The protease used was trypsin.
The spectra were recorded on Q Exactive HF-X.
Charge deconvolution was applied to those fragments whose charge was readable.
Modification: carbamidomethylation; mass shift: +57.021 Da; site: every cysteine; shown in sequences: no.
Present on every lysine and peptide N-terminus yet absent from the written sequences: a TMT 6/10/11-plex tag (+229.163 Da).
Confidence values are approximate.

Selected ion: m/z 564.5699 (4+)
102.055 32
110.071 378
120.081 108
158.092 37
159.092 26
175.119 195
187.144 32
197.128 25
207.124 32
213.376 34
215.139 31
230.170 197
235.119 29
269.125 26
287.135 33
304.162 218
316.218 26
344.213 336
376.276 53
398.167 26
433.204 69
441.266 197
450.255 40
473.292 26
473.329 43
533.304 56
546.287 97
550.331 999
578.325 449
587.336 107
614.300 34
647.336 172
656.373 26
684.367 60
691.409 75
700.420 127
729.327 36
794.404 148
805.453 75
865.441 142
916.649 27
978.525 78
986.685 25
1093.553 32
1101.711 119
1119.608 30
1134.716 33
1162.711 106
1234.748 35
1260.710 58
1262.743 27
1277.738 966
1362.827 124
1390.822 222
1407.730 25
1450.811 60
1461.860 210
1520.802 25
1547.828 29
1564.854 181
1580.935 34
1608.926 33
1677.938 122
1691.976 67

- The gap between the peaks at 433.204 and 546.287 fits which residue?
  The gap amounts to 113.083; the matching residue is leucine or isoleucine (L/I) at residue mass 113.084.

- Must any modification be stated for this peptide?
  Nope.

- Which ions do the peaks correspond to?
  E immonium (102.055), H immonium (110.071), F immonium (120.081), y(1)-NH3 (158.092), y(1) (175.119), internal-TL-CO (187.144), internal-TL-H2O (197.128), internal-PH-CO (207.124), internal-TL (215.139), tag ion (230.170), internal-PH (235.119), y(2)-NH3 (287.135), y(2) (304.162), a(1) (316.218), b(1) (344.213), y(3) (433.204), b(2) (441.266), internal-KD (473.292), y(4) (546.287), a(3) (550.331), b(3) (578.325), internal-NKD (587.336), y(5) (647.336), b(4) (691.409), internal-LNKD (700.420), y(6) (794.404), b(5) (805.453), y(7) (865.441), y(8) (978.525), y(9) (1093.553), a(6) (1134.716), b(6) (1162.711), b(7)-NH3 (1260.710), b(7) (1277.738), a(8) (1362.827), b(8) (1390.822), y(10) (1450.811), b(9) (1461.860), y(11)-NH3 (1547.828), y(11) (1564.854), a(10) (1580.935), b(10) (1608.926), y(12) (1677.938), b(11)-H2O (1691.976)

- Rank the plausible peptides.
  NPHLNKDLAFTLEER (prob. 0.99)

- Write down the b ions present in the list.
  b1, b2, b3, b4, b5, b6, b7, b8, b9 and b10.

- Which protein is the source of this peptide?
  NADP-dependent malic enzyme (ME1, P48163), residues 21 to 35.

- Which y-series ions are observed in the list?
  y1, y2, y3, y4, y5, y6, y7, y8, y9, y10, y11 and y12.